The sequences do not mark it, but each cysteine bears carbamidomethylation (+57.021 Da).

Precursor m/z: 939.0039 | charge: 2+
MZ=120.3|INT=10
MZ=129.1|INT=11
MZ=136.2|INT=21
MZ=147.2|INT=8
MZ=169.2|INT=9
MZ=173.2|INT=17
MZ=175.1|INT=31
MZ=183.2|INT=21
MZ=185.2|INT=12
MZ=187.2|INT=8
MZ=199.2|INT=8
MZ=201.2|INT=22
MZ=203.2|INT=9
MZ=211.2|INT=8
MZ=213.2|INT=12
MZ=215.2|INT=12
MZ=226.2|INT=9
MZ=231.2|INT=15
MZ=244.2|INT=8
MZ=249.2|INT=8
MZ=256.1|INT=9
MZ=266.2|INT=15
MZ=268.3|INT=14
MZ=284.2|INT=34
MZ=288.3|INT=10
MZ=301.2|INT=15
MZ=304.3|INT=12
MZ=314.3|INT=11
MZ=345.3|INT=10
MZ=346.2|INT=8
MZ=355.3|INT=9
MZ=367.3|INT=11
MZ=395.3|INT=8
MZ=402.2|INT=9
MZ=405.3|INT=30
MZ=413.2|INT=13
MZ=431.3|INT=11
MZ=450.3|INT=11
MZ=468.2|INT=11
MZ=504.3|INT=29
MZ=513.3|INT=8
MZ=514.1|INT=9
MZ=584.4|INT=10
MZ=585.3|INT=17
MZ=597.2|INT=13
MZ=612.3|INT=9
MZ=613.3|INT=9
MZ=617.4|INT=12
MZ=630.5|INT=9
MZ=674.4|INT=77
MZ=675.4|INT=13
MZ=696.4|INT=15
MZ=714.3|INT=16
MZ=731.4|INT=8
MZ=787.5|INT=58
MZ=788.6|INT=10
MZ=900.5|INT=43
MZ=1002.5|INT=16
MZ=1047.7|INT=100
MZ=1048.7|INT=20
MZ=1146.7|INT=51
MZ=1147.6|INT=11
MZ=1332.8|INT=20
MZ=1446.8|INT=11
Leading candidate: VTTENGEVFLLGLVTER 99%
PTMs: none | Chemical formula: C83H137N21O28 | Mass error: -0.5 ppm | Intensity explained: 62% | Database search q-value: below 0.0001 | Order taken from the database: V1-T2, T3-E4, G6-E7
Matched peaks: {"a(2)": 173.2, "y(1)": 175.1, "b(2)-H2O": 183.2, "b(2)": 201.2, "b(3)-H2O": 284.2, "y(2)": 304.3, "y(3)": 405.3, "b(4)-H2O": 413.2, "b(4)": 431.3, "y(4)": 504.3, "b(6)-H2O": 584.4, "b(6)-NH3": 585.3, "y(5)": 617.4, "y(6)": 674.4, "y(6) M+1": 675.4, "b(7)-NH3": 714.3, "b(7)": 731.4, "y(7)": 787.5, "y(8)": 900.5, "y(9)": 1047.7, "y(9) M+1": 1048.7, "y(10)": 1146.7, "y(10) M+1": 1147.6, "y(12)": 1332.8, "y(13)": 1446.8}

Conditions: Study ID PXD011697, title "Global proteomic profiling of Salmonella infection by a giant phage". The digest was prepared with trypsin. Instrument of acquisition: Orbitrap Fusion Lumos. MS2 resolution: low (0.5 m/z tolerance).